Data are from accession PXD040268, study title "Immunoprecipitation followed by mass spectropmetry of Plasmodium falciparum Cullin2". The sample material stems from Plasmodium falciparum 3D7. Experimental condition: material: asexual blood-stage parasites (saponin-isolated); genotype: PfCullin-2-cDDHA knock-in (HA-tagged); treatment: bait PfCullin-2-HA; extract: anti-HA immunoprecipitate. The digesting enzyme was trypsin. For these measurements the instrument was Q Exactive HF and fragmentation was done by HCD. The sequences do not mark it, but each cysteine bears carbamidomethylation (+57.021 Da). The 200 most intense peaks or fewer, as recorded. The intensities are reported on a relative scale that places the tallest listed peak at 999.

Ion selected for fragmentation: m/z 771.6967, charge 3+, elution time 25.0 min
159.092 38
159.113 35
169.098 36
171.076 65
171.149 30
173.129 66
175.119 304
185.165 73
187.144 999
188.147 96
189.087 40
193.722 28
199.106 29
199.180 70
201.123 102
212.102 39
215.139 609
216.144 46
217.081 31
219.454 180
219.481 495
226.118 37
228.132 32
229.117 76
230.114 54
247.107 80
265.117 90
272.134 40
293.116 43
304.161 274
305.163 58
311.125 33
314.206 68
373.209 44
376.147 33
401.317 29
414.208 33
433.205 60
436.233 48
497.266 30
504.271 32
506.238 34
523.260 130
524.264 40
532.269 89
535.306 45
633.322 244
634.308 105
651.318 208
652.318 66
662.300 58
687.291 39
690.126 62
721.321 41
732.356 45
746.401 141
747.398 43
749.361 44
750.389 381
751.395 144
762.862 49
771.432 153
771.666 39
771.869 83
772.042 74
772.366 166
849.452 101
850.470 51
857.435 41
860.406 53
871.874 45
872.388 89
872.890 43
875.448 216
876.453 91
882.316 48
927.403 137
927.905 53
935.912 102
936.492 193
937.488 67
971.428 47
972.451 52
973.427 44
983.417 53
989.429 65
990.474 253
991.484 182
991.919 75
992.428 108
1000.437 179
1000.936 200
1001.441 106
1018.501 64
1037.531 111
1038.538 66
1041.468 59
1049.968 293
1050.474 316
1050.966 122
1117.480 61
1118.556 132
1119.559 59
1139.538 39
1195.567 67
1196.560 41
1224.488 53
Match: TLVEQCVNNDKDELTVEER plus a sodium ion in place of a proton (+21.982 Da), site not determined
Probability: 90%
Organism: Plasmodium falciparum
Neutral mass: 2312.068 Da
Peak identities: 173.13 -> internal TV-CO, 175.12 -> y1, 187.14 -> a2, 188.15 -> a2 isotope, 201.12 -> internal TV, 215.14 -> b2, 216.14 -> b2 isotope, 229.12 -> internal VE, 304.16 -> y2, 305.16 -> y2 isotope, 314.21 -> b3, 433.21 -> y3, 532.27 -> y4, 633.32 -> y5, 662.30 -> b11++, 746.40 -> y6, 747.40 -> y6 isotope, 857.44 -> y7-H2O, 871.87 -> y14++, 875.45 -> y7, 876.45 -> y7 isotope, 927.40 -> y15-NH3++, 927.91 -> y15-NH3++ isotope, 935.91 -> y15++, 972.45 -> y8-H2O, 990.47 -> y8, 991.48 -> y8 isotope, 991.92 -> y16-NH3++, 992.43 -> y16-NH3++ isotope, 1000.44 -> y16++, 1000.94 -> y16++ isotope, 1001.44 -> y16++ 2nd isotope, 1041.47 -> b9-NH3, 1049.97 -> y17++, 1050.47 -> y17++ isotope, 1118.56 -> y9, 1119.56 -> y9 isotope